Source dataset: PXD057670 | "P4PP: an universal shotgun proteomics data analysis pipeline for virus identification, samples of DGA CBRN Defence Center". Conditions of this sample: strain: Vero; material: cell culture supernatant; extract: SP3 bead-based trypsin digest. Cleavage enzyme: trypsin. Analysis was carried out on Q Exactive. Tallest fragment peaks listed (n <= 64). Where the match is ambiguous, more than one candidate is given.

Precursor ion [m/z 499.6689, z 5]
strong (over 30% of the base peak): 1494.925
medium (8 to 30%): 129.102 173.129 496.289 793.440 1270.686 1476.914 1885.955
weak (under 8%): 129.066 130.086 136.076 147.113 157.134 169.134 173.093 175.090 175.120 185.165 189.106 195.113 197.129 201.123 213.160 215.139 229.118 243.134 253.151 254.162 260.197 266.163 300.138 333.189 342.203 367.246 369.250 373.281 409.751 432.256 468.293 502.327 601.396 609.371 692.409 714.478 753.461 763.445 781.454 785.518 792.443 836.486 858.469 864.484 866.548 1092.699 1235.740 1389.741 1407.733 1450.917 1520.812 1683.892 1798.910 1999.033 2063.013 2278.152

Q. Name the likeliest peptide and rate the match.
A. RPIELSDYIHPVCLPDKQTAAK (confident, 99%)

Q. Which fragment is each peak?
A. y1-H2O 129.10, y1-NH3 130.09, Y immonium 136.08, y1 147.11, b3-H2O(2+) 175.12, y2-NH3 201.12, b2 254.16, int PVC 300.14, b3 367.25, a4 468.29, b4 496.29, b5 609.37, y8 858.47, y12 1270.69, y13-H2O 1389.74, y13 1407.73, y15 1683.89, y16 1798.91, y17 1885.96, y18 1999.03